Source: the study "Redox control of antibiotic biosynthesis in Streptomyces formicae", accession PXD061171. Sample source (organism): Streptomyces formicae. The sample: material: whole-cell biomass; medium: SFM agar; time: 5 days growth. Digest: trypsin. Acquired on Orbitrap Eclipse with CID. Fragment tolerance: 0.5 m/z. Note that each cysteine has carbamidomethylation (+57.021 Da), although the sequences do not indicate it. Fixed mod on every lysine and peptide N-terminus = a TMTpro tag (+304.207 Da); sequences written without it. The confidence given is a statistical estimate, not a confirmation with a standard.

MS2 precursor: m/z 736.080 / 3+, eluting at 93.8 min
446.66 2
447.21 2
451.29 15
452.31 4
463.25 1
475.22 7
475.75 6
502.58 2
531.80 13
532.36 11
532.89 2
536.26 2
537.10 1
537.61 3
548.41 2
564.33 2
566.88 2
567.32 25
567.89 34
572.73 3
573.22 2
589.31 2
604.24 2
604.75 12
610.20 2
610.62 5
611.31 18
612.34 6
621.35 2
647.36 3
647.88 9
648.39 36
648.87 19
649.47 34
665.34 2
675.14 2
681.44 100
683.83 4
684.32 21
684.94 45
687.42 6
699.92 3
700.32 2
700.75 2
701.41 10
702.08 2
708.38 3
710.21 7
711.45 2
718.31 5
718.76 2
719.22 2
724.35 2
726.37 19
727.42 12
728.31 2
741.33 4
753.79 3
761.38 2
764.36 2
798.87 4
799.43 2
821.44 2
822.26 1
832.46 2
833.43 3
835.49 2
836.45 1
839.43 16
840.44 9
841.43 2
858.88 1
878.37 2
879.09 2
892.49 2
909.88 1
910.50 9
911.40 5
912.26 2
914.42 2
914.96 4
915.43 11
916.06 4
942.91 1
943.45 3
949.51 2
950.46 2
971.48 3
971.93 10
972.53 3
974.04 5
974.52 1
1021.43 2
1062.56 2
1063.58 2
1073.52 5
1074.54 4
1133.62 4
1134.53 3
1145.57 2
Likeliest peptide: GGVFVAGGLAYALDCK [very high]
Explained intensity: 31%; Precursor neutral mass: 2205.218 Da
Assignments: 451.29 y1 | 611.31 y2 | 726.37 y3 | 839.43 y4 | 910.50 y5 | 1073.52 y6 | 665.34 b4 | 475.22 b8^2+ | 1062.56 b9 | 531.80 b9^2+ | 1133.62 b10 | 567.32 b10^2+ | 684.32 b12^2+ | 708.38 y3-H2O | 821.44 y4-H2O | 647.36 b4-H2O | 648.87 b11^2+ or y9-H2O^2+ | 452.31 y1 isotope | 612.34 y2 isotope | 822.26 y4-H2O isotope | 840.44 y4 isotope | 911.40 y5 isotope | 1074.54 y6 isotope | 1134.53 b10 isotope